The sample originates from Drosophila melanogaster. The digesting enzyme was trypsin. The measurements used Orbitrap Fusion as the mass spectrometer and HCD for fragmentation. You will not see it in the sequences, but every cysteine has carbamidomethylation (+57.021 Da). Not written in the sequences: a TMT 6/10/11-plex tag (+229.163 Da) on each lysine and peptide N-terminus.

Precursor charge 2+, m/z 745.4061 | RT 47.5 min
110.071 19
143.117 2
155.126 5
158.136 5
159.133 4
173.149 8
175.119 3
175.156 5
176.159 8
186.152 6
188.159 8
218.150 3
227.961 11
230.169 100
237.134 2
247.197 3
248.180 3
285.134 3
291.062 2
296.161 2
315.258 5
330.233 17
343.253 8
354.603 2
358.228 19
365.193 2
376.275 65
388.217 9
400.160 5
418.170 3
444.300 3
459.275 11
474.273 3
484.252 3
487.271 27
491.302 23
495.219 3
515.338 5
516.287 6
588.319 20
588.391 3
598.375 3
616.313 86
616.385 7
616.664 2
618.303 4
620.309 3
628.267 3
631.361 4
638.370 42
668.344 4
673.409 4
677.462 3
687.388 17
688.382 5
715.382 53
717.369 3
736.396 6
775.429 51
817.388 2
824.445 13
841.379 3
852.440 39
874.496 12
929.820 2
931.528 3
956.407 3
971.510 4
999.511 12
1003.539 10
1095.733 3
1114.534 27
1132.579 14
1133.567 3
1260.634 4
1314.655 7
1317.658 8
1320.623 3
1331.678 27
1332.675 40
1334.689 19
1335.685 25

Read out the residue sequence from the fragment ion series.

Precursor: m/z 745.4061; charge: 2+; neutral mass: 1488.798 Da.

Take water plus a proton (19.018) as the start and read the y series from the C-terminus:
y1 376.275: +357.257 = K(+229.16)
y2 491.302: +115.027 = D
y3 638.370: +147.068 = F
y4 775.429: +137.059 = H
y5 874.496: +99.067 = V
y6 1003.539: +129.043 = E
y7 1132.579: +129.040 = E
The gap from the last y ion to the whole peptide (MH+) is 357.23, which corresponds to Q with the terminal +229.16

The b ladder begins at 1.007 (a proton) and is read from the N-terminus:
b1 358.228: +357.221 = Q with the terminal +229.16
b2 487.271: +129.043 = E
b3 616.313: +129.042 = E
b4 715.382: +99.069 = V
b5 852.440: +137.058 = H
b6 999.511: +147.071 = F
b7 1114.534: +115.023 = D
Gap from the last b ion to MH+ - H2O: 357.26 = K(+229.16)

The spectrum matches QEEVHFDK, whose calculated mass is 1488.798 Da.

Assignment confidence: high
Labelled peaks:
- 230.169: cleaved tag
- 616.313: b3
- 376.275: y1
- 715.382: b4
- 775.429: y4
- 638.370: y3
- 852.440: b5
- 487.271: b2
- 1114.534: b7
- 491.302: y2
- 588.319: a3
- 358.228: b1
- 110.071: immonium H
- 330.233: a1
- 687.388: a4
- 1132.579: y7
- 824.445: a5
- 874.496: y5
- 999.511: b6
- 459.275: a2
- 1003.539: y6
- 388.217: y4++
- 736.396: precursor-H2O++
- 400.160: internal HFD
- 971.510: a6
- 495.219: internal EEVH
- 285.134: internal HF
- 474.273: y2-NH3
- 237.134: internal VH